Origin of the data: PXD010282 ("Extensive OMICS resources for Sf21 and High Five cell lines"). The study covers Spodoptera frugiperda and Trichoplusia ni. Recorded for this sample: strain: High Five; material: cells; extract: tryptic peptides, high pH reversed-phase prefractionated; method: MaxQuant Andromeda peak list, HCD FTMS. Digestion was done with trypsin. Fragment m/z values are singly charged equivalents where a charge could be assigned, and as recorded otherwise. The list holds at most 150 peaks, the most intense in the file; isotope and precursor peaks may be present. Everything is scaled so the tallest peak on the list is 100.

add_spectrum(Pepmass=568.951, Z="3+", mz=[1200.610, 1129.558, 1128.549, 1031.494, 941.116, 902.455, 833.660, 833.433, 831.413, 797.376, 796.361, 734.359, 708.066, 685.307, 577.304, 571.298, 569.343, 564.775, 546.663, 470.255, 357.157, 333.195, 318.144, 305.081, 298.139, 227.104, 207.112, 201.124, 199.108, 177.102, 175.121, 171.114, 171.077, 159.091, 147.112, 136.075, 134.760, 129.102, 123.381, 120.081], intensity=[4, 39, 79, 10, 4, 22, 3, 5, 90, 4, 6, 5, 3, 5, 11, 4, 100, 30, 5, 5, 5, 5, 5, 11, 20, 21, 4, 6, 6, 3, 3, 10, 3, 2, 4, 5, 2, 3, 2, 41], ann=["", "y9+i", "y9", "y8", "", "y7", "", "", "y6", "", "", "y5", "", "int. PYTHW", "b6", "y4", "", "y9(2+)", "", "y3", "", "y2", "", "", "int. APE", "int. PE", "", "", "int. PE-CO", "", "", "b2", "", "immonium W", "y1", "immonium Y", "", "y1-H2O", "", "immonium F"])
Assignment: LGFSTAPEAPYTHWK
Estimated confidence: 99%
PTMs: none; Molecular formula: C81H113N19O22; Theoretical neutral mass: 1703.8308 Da; Bonds covered: 10 of 14; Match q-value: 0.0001; Precursor neutral mass: 1703.831 Da; Residues the ladder does not order: L1-G2, F3-A6